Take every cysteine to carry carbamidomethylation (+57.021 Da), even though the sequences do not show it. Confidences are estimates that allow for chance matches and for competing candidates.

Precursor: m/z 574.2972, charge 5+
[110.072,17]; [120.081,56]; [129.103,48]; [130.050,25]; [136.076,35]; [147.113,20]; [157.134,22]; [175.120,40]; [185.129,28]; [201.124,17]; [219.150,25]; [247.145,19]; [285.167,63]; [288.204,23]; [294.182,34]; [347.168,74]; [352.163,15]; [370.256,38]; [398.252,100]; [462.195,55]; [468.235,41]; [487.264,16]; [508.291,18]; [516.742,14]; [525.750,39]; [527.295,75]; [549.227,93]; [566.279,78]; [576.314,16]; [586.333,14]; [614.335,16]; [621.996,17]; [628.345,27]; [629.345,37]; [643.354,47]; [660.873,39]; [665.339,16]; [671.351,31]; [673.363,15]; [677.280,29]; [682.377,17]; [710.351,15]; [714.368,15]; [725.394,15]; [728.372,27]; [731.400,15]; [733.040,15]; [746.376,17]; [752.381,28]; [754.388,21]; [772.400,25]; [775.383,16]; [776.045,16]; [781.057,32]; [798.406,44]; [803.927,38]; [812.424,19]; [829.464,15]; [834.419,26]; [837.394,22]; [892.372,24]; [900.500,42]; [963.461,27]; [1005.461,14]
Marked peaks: y1 +R = 175.120, y3 +GD = 347.168, y4 +D = 462.195, y5 +S = 549.227, y6 +Q = 677.280, y8 +SQ = 892.372, y9 +L = 1005.461, y16+++ = 621.996, y19+++ +GFE = 733.040, y21+++ +SG = 781.057, b2 +RQ = 285.167, b3 +L = 398.252, b4 +E = 527.295, b6 +SG = 671.351, b7 +G = 728.372, b13++ = 754.388, b14++ +V = 803.927, a3 = 370.256, a6 = 643.354, internal LS = 201.124, immonium F = 120.081, immonium Y = 136.076
Best candidate: RQLESGGFEARLYVKQLSQQSDGDR
ID confidence: 99%
PTMs: none | Theoretical neutral mass: 2866.4322 Da | Error: +6.1 ppm | Share of listed intensity explained: 48% | Bonds covered: 15 of 24 | From protein: Exocyst complex component 8 (EXOC8, Q8IYI6) | Residues: 15-39 | Protein's organism: Homo sapiens | Measured neutral mass: 2866.450 Da | Residues the ladder does not order: R1-Q2, S5-G6, F8-E9, A10-Y13, K15-Q16, S18-Q19, G23-D24

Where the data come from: Sampled organism(s): Homo sapiens. The digest was prepared with trypsin. Dissociation method: HCD.